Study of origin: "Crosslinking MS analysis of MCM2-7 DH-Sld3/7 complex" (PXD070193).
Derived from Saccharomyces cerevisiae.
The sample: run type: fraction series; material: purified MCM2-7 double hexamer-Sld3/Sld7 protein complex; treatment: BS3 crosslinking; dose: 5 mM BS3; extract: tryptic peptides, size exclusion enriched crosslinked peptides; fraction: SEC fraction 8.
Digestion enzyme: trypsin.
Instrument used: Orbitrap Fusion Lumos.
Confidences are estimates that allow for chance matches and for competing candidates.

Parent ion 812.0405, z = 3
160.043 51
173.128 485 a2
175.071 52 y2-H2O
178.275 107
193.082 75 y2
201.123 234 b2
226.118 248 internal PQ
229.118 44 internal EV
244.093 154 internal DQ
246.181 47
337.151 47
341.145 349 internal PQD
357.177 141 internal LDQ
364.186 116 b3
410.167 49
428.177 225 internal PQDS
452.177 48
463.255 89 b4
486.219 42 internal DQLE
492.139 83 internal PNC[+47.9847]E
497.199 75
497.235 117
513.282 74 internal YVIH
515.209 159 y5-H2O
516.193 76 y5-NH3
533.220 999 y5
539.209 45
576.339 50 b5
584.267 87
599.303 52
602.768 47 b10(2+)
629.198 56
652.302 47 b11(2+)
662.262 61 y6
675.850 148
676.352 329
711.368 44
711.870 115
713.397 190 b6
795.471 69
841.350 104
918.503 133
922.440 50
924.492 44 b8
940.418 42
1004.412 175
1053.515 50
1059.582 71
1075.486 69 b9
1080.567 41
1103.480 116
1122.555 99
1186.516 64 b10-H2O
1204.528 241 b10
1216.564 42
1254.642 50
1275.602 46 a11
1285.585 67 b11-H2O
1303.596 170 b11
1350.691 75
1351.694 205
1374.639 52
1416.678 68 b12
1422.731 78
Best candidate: TVYVIHPNC[+47.9847]EVLDQLEPQDSS
Confidence: strong, 90%
Theoretical neutral mass: 2433.1006 Da
Cleavages seen: 13 of 20
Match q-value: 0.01
Source protein: DNA replication licensing factor MCM6 (MCM6, P53091)
Protein positions: 997-1017
Organism: Saccharomyces cerevisiae